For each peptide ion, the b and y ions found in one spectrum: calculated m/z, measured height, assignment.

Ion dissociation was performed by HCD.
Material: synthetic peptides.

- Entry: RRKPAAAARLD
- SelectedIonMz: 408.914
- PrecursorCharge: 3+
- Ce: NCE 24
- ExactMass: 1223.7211
m/z (Th)	rel_int	Ion
134.04	42	y1
221.16	100	b3^2
247.13	20	y2
305.20	27	b5^2
545.30	43	y5
616.34	51	y6
784.43	50	y8

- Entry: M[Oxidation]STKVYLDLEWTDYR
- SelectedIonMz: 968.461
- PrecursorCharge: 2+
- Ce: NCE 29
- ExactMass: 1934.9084
m/z (Th)	rel_int	Ion
175.12	17	y1
235.07	18	b2
338.18	69	y2
464.22	14	b4
563.29	20	b5
736.86	13	y11^2
740.34	26	y5
851.43	13	y13^2
869.38	22	y6
982.46	35	y7
1097.49	39	y8
1210.57	24	y9
1373.64	100	y10
1472.71	48	y11

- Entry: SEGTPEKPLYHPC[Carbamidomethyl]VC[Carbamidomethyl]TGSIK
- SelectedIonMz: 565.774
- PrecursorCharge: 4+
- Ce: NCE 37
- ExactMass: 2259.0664
m/z (Th)	rel_int	Ion
147.11	39	y1
217.08	42	b2
260.20	15	y2
274.10	9	b3
347.23	10	y3
375.15	4	b4
404.25	7	y4
505.30	12	y5
511.24	59	y9^2
511.25	59	y13^3
579.77	11	y10^2
629.31	30	y16^3
661.30	5	y11^2
665.33	26	y6
717.85	5	y12^2
764.40	19	y7
766.37	63	y13^2
798.38	5	b14^2
830.42	21	y14^2
894.94	8	y15^2
924.43	25	y8
943.47	13	y16^2
1021.48	100	y9
1158.54	14	y10
1321.60	6	y11
1531.74	5	y13

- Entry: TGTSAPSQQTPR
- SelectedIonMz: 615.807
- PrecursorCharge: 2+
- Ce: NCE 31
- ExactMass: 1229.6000
m/z (Th)	rel_int	Ion
159.08	6	b2
260.12	7	b3
272.17	4	y2
373.22	3	y3
407.21	18	y7^2
418.19	5	b5
442.73	5	y8^2
501.28	2	y4
716.37	3	y6
813.42	100	y7
884.46	14	y8
971.49	15	y9
1072.54	2	y10

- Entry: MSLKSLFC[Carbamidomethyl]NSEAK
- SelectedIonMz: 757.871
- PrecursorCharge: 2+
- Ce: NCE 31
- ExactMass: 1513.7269
m/z (Th)	rel_int	Ion
147.11	13	y1
218.15	29	y2
219.08	25	b2
332.16	6	b3
347.19	4	y3
434.22	11	y4
460.26	6	b4
547.29	12	b5
548.27	10	y5
592.29	28	y10^2
648.83	10	y11^2
660.37	10	b6
692.35	13	y12^2
708.30	23	y6
807.44	7	b7
855.37	35	y7
967.47	5	b8
968.45	34	y8
1055.48	100	y9
1183.58	22	y10
1296.66	5	y11
1383.69	4	y12

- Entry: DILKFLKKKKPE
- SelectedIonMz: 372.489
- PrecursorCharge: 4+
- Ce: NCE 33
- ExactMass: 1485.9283
m/z (Th)	rel_int	Ion
148.06	59	y1
229.12	8	b2
245.11	100	y2
251.16	2	y4^2
253.17	3	y6^3
373.21	30	y3
379.25	16	y6^2
382.59	4	y9^3
420.28	18	y10^3
435.79	19	y7^2
501.30	15	y4
509.33	60	y8^2
573.37	41	y9^2
629.40	12	y5
629.92	4	y10^2
757.49	9	y6
870.58	3	y7